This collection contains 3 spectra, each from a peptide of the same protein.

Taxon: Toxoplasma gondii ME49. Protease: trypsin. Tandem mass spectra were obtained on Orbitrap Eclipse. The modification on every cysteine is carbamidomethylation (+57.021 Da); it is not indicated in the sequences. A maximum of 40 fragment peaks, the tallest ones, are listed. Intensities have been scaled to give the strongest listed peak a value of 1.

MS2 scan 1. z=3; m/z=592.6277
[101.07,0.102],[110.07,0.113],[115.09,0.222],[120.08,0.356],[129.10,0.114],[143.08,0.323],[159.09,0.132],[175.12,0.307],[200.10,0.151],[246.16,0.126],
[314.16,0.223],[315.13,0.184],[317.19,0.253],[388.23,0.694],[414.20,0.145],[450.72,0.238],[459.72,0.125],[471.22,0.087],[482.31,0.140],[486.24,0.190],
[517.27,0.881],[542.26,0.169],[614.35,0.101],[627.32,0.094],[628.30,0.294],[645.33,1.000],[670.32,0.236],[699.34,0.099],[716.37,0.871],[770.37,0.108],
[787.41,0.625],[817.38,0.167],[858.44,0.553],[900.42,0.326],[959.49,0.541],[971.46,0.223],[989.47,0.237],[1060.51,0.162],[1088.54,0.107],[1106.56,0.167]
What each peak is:
ion	m/z
y1	175.12
y2	246.16
y3	317.19
y4	388.23
y5	517.27
y6	645.33
y7	716.37
y8	787.41
y9	858.44
y10	959.49
y11	1106.56
b2	143.08
b3	200.10
b4	315.13
b5	414.20
b6	542.26
b7	670.32
b8	817.38
b10	989.47
b11	1060.51
y6-H2O	627.32
y6-NH3	628.30
y6-H2O^2+	314.16
y7-NH3	699.34
y11-H2O	1088.54
b9-H2O	900.42
b10-H2O	971.46
a2	115.09
int(DVQQ)	471.22
imm Q	101.07
imm F	120.08
Assignment: AAGDVQQFTAAAQEAAAR - very strong

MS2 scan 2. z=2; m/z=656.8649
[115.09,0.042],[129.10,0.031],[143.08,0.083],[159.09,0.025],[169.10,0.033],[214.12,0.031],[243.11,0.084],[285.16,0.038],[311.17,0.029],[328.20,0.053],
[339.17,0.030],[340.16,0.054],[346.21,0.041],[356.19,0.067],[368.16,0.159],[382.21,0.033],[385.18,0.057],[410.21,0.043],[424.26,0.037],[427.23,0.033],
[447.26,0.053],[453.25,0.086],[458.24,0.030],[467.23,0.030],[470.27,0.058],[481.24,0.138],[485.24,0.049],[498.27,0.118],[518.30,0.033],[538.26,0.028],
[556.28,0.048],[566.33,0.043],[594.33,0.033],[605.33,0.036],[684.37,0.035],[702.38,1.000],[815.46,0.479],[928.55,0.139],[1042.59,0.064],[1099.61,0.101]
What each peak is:
ion	m/z
y4	346.21
y5	447.26
y6	518.30
y7	605.33
y8	702.38
y9	815.46
y10	928.55
y11	1042.59
y12	1099.61
b2	143.08
b3	214.12
b5	385.18
b6	498.27
y1-H2O	129.10
y4-H2O	328.20
y8-H2O	684.37
b5-NH3	368.16
b6-NH3	481.24
b7-NH3	594.33
a2	115.09
a6	470.27
int(AGN)	243.11
int(GNI)	285.16
int(AGNI)	356.19
int(PSATGA)	485.24
Assignment: AAAGNIIPSATGAAK - very strong

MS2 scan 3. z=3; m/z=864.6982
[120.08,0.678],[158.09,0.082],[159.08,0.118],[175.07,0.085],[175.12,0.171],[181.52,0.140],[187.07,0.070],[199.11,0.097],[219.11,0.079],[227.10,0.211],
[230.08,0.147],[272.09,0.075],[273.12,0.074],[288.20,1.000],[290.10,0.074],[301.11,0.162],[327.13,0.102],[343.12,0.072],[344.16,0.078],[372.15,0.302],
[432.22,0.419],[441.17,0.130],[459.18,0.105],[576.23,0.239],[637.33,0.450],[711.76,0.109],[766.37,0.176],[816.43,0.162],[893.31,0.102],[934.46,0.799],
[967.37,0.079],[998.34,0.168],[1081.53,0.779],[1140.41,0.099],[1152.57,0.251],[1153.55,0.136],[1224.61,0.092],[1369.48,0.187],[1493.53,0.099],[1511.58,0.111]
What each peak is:
ion	m/z
y1	175.12
y2	288.20
y5	637.33
y6	766.37
y7^2+	432.22
y8	934.46
y9	1081.53
y10	1152.57
b3	230.08
b4	301.11
b5	372.15
b6	459.18
b15	1369.48
y1-NH3	158.09
b6-H2O	441.17
b17-H2O	1493.53
a4	273.12
a5	344.16
int(AS)	159.08
int(SS)	175.07
int(DA)	187.07
int(PE-CO)	199.11
int(AF)	219.11
int(PE)	227.10
int(SSD-H2O)	272.09
int(SSD)	290.10
int(PEFSD)	576.23
imm F	120.08
Assignment: GGDAASSGTCSESSDAAFAPEFSDLR - very strong

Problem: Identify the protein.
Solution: Glyceraldehyde-3-phosphate dehydrogenase GAPDH2 (GAPDH2, A0A125YM60).

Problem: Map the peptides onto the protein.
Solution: AAGDVQQFTAAAQEAAAR (123-140), GGDAASSGTCSESSDAAFAPEFSDLR (198-223), AAAGNIIPSATGAAK (847-861).

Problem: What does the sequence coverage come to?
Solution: The peptides include 59 of the 995 residues of the protein (6%).